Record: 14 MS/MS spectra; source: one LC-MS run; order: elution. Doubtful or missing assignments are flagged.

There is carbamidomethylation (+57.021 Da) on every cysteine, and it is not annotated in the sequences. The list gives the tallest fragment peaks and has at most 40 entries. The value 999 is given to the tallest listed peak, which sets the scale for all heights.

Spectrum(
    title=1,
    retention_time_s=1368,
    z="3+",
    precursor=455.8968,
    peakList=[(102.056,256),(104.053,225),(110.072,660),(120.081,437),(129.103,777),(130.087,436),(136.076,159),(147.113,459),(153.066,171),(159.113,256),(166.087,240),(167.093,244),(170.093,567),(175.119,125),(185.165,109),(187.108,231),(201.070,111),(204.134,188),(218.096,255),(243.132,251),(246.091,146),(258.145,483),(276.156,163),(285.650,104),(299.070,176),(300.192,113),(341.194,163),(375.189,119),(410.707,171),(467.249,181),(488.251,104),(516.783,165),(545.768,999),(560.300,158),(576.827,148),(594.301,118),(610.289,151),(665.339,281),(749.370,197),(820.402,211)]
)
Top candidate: RGRDELFTDEK
Est. probability: 85%
Next best: -
Modified residues: none
Formula: C57H92N18O21
Precursor error: +0.1 ppm
Share of listed intensity explained: 45%
From protein: Carnitine O-palmitoyltransferase 2, mitochondrial (cpt2, A0A8C4GJM7)
Fragment matches:
* 147.113 = y1
* 276.156 = y2
* 243.132 = b4 2+
* 488.251 = b8 2+
* 545.768 = b9 2+
* 610.289 = b10 2+
* 129.103 = y1-H2O
* 130.087 = y1-NH3
* 258.145 = y2-H2O
* 467.249 = b4-H2O
* 102.056 = imm. E
* 120.081 = imm. F

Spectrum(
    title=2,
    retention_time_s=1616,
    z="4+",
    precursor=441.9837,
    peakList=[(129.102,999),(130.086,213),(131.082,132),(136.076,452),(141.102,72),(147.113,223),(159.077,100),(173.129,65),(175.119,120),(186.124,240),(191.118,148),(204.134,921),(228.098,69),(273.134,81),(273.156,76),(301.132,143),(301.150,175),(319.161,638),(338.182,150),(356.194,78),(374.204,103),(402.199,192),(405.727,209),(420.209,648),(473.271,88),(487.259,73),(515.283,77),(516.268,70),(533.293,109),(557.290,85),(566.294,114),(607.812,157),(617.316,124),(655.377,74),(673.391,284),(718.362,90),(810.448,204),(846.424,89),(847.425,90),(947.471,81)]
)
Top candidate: unidentified

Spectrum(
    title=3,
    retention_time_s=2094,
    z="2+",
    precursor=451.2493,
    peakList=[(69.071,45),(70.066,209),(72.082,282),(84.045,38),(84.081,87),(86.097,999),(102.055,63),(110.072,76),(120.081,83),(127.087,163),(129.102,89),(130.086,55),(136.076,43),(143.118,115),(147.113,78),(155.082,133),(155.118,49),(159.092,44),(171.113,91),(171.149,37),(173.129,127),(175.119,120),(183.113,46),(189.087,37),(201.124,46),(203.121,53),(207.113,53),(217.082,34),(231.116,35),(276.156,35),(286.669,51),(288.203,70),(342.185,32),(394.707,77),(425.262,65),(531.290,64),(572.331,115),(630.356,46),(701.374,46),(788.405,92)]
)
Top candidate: ISEFHLR
Est. probability: 95%
Next best: -
Modified residues: none
Formula: C41H64N12O11
Precursor error: +2.5 ppm
Share of listed intensity explained: 55%
Fragment matches:
* 175.119 = y1
* 288.203 = y2
* 425.262 = y3
* 572.331 = y4
* 286.669 = y4 2+
* 701.374 = y5
* 788.405 = y6
* 394.707 = y6 2+
* 201.124 = b2
* 342.185 = y5-H2O 2+
* 183.113 = b2-H2O
* 173.129 = a2
* 189.087 = internal-SE-CO
* 217.082 = internal-SE
* 84.045 = imm. E-H2O
* 86.097 = imm. L/I
* 102.055 = imm. E
* 110.072 = imm. H
* 120.081 = imm. F

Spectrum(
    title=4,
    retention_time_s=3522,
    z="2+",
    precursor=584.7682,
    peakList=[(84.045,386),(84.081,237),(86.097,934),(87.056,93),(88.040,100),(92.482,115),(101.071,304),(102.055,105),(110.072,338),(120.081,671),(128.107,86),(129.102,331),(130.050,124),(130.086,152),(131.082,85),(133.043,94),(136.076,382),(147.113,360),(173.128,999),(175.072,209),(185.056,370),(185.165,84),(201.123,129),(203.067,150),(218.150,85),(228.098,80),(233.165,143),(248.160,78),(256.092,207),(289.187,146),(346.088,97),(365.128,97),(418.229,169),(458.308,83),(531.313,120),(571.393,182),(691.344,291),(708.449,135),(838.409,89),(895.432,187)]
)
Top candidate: SDAVSLCSMAK
Est. probability: 65%
Next best: -
Fragment matches:
* 147.113 = y1
* 218.150 = y2
* 895.432 = y8
* 203.067 = b2
* 129.102 = y1-H2O
* 130.086 = y1-NH3
* 201.123 = y2-NH3
* 185.056 = b2-H2O
* 256.092 = b3-H2O
* 175.072 = a2
* 84.081 = imm. K-NH3
* 86.097 = imm. L/I
* 88.040 = imm. D
* 133.043 = imm. C(cam)

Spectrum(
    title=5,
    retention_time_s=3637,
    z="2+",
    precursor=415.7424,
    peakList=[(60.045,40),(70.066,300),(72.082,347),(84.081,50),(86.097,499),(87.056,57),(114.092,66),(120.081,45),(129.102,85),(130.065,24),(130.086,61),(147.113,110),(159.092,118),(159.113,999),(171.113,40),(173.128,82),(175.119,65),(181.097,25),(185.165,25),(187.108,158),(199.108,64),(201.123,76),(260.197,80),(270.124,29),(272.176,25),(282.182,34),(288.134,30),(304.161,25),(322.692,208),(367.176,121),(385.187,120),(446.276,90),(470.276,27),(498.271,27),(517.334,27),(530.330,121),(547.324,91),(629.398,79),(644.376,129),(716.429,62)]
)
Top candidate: unknown

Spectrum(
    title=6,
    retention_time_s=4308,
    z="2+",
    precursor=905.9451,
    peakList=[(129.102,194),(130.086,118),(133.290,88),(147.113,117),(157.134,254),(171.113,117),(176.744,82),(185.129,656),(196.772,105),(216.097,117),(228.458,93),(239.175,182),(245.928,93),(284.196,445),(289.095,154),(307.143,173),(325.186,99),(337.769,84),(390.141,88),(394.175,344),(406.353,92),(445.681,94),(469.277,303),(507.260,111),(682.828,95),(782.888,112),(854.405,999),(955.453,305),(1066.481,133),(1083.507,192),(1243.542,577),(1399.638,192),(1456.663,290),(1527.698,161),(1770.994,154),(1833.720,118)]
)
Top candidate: not identified

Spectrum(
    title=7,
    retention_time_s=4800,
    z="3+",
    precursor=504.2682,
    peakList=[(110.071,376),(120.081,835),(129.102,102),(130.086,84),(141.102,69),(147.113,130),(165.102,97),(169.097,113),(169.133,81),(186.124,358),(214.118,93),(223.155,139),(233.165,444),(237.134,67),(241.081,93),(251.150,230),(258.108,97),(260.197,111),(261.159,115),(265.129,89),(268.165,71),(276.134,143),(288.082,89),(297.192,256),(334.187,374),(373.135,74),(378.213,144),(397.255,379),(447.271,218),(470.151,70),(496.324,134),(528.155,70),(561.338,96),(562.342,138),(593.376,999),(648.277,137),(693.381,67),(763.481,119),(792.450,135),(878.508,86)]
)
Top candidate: no confident match

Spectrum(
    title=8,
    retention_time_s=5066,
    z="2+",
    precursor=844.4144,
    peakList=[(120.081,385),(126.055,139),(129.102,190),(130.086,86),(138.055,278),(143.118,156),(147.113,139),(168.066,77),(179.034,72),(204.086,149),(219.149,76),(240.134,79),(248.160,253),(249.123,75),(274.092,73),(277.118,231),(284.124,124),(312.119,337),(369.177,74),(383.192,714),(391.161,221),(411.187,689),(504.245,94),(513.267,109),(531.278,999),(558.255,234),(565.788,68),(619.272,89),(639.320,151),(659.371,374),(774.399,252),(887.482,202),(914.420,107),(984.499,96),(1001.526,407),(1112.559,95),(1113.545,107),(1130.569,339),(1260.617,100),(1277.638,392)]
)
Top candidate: not identified

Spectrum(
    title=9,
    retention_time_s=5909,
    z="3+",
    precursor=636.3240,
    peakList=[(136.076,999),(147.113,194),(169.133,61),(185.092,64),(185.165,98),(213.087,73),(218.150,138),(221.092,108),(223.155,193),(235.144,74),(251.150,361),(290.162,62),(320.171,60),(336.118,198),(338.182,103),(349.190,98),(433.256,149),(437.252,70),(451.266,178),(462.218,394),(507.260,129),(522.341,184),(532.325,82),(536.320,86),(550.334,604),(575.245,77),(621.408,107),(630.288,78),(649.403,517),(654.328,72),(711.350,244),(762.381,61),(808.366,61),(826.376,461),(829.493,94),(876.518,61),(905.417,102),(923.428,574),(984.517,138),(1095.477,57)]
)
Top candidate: unassigned

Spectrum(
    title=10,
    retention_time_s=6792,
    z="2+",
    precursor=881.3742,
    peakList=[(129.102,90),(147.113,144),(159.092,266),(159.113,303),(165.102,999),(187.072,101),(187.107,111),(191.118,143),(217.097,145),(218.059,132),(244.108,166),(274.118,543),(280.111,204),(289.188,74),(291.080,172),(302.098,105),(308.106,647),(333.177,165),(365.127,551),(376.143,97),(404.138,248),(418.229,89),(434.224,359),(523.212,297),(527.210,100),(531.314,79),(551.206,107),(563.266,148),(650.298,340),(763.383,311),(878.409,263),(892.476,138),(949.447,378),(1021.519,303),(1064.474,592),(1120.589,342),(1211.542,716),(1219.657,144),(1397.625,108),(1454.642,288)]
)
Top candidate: none found

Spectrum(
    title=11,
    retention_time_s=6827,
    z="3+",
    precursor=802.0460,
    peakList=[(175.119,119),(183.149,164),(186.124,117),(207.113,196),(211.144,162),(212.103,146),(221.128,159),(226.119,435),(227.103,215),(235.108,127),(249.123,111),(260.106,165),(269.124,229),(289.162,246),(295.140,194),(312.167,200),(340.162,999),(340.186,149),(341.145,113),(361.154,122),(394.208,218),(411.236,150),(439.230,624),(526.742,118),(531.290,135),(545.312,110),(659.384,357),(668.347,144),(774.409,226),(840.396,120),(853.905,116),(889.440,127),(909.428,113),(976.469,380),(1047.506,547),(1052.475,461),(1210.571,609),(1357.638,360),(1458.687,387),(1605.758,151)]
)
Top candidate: unknown
A peptide near this m/z would explain some peaks: YASICQMHGIVPIVEPEILPDGDHDLQR (4+), giving y1 175.119, b2 235.108, y4 531.290, y5 668.347, y7 840.396, y9 1052.475, b12 1357.638

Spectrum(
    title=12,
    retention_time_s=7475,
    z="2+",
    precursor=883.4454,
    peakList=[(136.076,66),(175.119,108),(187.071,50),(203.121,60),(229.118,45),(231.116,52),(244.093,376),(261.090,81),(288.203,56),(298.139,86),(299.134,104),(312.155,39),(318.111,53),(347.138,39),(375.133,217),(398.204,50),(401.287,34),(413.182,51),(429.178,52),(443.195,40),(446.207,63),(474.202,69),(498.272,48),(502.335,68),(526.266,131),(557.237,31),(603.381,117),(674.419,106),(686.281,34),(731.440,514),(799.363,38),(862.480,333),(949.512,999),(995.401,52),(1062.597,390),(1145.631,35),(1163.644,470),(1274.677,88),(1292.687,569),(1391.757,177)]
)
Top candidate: unidentified

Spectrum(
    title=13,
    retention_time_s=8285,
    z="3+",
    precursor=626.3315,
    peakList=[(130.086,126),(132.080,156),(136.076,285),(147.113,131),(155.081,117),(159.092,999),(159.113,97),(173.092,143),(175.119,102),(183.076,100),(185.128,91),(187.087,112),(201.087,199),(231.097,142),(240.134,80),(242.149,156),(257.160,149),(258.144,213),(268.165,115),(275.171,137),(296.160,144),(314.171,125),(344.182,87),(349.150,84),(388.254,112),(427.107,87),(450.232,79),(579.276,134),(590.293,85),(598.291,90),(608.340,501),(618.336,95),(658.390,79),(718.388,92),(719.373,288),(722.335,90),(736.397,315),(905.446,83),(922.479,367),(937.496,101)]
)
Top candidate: unassigned

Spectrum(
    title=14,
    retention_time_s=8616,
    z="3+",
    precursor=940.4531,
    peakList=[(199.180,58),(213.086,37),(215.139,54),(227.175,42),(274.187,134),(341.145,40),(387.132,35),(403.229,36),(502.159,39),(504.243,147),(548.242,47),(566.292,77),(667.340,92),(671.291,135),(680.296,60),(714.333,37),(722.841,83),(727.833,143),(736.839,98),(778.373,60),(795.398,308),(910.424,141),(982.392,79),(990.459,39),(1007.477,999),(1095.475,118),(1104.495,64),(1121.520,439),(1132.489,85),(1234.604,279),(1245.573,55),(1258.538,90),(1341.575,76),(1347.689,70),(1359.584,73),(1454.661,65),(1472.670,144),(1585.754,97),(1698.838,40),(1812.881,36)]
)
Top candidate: unassigned

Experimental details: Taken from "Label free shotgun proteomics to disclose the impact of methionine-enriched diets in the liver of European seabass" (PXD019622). The sample was obtained from Dicentrarchus labrax. Sample conditions: material: liver; time: 85 days of feeding. Protease: trypsin. Instrument used: Q Exactive.